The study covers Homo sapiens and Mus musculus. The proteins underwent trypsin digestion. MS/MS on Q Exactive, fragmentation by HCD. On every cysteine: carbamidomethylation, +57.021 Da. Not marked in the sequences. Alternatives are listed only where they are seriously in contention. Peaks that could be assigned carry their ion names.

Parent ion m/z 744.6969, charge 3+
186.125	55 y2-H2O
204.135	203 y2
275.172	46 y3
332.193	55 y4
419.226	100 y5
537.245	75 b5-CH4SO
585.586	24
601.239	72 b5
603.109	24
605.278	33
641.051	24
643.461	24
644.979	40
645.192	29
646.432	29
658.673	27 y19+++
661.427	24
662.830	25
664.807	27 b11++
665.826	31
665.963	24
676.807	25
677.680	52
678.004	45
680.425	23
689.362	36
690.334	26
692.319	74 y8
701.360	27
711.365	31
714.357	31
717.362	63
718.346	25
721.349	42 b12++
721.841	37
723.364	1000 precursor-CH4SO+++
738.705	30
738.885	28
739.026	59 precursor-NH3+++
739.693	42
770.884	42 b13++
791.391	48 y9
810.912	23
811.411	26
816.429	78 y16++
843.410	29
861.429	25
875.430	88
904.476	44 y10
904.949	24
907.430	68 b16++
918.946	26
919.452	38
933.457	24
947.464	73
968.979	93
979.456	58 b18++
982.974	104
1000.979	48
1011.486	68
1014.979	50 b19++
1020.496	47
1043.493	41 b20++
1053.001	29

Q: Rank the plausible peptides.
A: [-17.0265]-QM[+15.9949]ARDERNQSIIVSGESGAGK - confident